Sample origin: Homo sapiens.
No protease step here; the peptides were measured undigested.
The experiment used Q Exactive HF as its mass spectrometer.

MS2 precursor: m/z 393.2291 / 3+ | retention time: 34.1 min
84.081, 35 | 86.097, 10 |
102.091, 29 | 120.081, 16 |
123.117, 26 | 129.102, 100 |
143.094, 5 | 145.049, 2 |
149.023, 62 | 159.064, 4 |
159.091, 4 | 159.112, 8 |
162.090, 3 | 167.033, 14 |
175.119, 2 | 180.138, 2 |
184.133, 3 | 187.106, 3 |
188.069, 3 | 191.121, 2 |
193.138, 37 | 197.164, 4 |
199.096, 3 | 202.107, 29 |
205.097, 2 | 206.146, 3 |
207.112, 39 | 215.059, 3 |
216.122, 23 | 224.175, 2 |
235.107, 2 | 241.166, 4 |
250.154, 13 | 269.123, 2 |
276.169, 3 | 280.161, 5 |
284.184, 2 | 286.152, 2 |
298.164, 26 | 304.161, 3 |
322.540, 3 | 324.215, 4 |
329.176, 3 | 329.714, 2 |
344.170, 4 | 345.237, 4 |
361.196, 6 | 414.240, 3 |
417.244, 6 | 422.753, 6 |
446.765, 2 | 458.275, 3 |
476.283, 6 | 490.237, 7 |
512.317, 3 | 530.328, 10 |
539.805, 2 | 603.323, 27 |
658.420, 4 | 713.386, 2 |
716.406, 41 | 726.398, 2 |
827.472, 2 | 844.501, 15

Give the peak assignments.
84.08 [immonium K-NH3], 86.10 [immonium L/I], 120.08 [immonium F], 159.09 [immonium W], 159.11 [a(2)], 187.11 [b(2)], 205.10 [y(1)], 344.17 [y(2)-NH3], 361.20 [y(2)], 414.24 [y(6)-NH3^2], 422.75 [y(6)^2], 476.28 [int(SFKL)], 490.24 [y(3)], 512.32 [int(LLER)], 539.81 [y(8)^2], 603.32 [y(4)], 716.41 [y(5)], 827.47 [y(6)-NH3], 844.50 [y(6)]

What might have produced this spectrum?
  VSFKLLERW, probability 99%